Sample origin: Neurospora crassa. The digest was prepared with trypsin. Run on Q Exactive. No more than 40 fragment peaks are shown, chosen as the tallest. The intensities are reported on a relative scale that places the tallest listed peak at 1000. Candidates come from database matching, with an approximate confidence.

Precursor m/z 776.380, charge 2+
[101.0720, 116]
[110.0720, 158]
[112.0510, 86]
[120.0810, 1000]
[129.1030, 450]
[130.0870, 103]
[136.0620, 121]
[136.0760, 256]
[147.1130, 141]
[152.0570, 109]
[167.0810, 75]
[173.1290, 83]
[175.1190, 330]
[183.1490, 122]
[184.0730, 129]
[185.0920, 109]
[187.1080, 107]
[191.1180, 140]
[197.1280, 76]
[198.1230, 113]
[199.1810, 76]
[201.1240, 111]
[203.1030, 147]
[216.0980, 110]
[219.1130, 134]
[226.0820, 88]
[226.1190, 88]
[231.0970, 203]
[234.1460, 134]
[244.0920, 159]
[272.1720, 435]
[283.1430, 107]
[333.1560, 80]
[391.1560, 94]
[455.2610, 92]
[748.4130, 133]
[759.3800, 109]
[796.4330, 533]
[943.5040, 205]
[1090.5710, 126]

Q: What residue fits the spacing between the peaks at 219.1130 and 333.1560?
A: Here the gap is 114.0430, a match for asparagine (N) with its residue mass of 114.0429.

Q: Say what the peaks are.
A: 175.1190 is y1; 272.1720 is y2; 796.4330 is y7; 943.5040 is y8; 1090.5710 is y9; 219.1130 is b2; 333.1560 is b3; 191.1180 is a2; 216.0980 is int NE-CO; 226.0820 is int NE-H2O; 244.0920 is int NE; 283.1430 is int PGQ; 101.0720 is imm(Q); 120.0810 is imm(F)

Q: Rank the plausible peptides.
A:
1. FANEFFPGQIEPR: 99%